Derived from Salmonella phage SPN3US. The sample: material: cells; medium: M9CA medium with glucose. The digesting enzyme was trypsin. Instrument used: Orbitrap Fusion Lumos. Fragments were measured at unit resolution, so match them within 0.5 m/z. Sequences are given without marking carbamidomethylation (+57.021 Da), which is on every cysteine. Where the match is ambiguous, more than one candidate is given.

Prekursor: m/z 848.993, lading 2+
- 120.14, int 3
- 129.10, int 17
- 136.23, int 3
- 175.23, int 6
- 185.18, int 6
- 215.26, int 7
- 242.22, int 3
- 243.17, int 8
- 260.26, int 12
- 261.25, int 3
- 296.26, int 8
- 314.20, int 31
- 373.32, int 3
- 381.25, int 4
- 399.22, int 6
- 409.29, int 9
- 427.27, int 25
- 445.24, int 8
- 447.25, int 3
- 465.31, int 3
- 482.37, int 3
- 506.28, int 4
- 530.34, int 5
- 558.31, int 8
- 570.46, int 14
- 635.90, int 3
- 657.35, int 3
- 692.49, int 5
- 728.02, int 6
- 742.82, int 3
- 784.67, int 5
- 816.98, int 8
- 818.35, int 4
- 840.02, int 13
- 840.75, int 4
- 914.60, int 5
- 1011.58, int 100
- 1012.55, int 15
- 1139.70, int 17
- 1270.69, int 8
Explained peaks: 1011.58: y10; 314.20: b3; 427.27: b4; 1139.70: y11; 1012.55: y10 isotope; 570.46: y11++; 840.02: precursor-H2O++; 409.29: b4-H2O; 243.17: b2; 1270.69: y12; 558.31: b5; 296.26: b3-H2O; 215.26: a2; 728.02: y14++; 399.22: a4; 175.23: y1; 914.60: y9; 784.67: y15++; 530.34: a5; 692.49: y13++; 506.28: y10++; 635.90: y12++; 657.35: y6
Assignment: EIALMKPGSLLINAAR (prob. 99%)
Mods: none
Molecular formula: C75H133N21O21S
Bonds covered: 9 of 15